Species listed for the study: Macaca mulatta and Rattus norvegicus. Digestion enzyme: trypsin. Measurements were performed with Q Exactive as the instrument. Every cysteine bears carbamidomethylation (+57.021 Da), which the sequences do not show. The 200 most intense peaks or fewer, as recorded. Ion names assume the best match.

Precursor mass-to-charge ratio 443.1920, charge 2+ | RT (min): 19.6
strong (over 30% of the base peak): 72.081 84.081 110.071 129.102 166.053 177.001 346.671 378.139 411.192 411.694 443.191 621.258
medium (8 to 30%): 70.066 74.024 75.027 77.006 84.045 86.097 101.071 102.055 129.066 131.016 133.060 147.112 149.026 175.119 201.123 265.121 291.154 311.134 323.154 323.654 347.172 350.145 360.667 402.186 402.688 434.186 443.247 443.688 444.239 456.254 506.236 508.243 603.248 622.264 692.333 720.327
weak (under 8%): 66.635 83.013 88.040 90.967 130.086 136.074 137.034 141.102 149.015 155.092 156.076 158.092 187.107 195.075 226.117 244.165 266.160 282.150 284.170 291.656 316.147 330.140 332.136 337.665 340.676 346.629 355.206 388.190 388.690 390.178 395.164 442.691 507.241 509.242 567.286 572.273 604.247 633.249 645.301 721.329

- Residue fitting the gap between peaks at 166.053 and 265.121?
  That is a gap of 99.068, so it matches valine (V) (residue mass 99.068).

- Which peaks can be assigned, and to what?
  166.053 -> y_1; 265.121 -> y_2; 508.243 -> y_4; 645.301 -> y_5; 323.154 -> y_5++; 378.139 -> b_3; 506.236 -> b_4; 621.258 -> b_5; 311.134 -> b_5++; 720.327 -> b_6; 360.667 -> b_6++; 201.123 -> y_2-CH4SO; 316.147 -> y_3-CH4SO; 291.154 -> y_5-CH4SO++; 603.248 -> b_5-H2O; 84.045 -> a_1; 350.145 -> a_3; 692.333 -> a_6; 411.192 -> parent-CH4SO++; 434.186 -> parent-H2O++; 443.191 -> parent++; 266.160 -> int(HK); 72.081 -> imm(V); 84.081 -> imm(K-NH3); 88.040 -> imm(D); 101.071 -> imm(Q); 102.055 -> imm(E); 110.071 -> imm(H); 291.656 -> y_5-CH4SO++ 13C; 323.654 -> y_5++ 13C; 411.694 -> parent-CH4SO++ 13C; 507.241 -> b_4 13C; 509.242 -> y_4 13C; 604.247 -> b_5-H2O 13C; 622.264 -> b_5 13C; 721.329 -> b_6 13C

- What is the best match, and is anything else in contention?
  [Gln->pyro-Glu]-QEHKDVM[Oxidation] (99%)

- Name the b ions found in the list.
  b3, b4, b5 and b6.

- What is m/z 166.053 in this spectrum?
  m/z 166.053: y_1, the last residue (M), charge 1+.

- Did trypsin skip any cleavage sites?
  Total missed: 1 (after K4).

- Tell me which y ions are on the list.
  y1, y2, y4 and y5.